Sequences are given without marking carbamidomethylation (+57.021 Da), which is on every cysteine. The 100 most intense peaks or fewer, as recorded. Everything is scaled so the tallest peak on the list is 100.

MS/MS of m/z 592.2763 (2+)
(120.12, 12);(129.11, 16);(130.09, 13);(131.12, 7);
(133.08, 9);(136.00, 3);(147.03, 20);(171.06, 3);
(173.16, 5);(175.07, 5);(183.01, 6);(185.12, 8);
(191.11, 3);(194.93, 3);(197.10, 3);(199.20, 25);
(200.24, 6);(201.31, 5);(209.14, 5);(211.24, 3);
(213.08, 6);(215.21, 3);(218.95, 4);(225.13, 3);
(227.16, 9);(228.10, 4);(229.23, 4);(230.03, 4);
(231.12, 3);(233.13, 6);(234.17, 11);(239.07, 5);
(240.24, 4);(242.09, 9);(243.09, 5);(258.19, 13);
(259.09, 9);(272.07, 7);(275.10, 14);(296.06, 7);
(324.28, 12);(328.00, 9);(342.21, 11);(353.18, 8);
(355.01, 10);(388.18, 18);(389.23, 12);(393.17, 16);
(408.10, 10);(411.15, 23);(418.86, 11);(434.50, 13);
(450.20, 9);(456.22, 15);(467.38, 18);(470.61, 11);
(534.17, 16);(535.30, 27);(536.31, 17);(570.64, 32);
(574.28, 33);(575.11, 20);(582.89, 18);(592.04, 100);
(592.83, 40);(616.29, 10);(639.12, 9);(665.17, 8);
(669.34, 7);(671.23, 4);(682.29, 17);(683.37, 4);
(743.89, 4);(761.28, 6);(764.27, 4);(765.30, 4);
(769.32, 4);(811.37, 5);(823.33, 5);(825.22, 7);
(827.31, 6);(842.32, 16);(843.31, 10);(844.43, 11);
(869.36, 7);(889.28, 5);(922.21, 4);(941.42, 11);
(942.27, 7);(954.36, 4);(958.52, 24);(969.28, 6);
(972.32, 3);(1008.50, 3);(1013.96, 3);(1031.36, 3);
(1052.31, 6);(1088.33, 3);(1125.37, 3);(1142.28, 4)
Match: [-17.0265]-QTECFFLQK
Match probability: 0.99
Competing matches: none
Share of listed intensity explained: 15%; Cleavages seen: 7 of 8; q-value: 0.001; Precursor neutral mass: 1182.538 Da
Fragment assignments:
* 147.03 = y1
* 275.10 = y2
* 388.18 = y3
* 535.30 = y4
* 682.29 = y5
* 842.32 = y6
* 213.08 = b2
* 954.36 = y7-NH3
* 194.93 = b2-H2O
* 185.12 = a2
* 120.12 = F immonium
* 683.37 = y5 M+1
* 843.31 = y6 M+1

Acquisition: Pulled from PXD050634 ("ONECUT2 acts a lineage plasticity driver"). The sample analysed here came from Homo sapiens. enzyme=trypsin. Which instrument? Orbitrap Fusion Lumos. Fragment masses are of low resolution, good to about 0.5 m/z.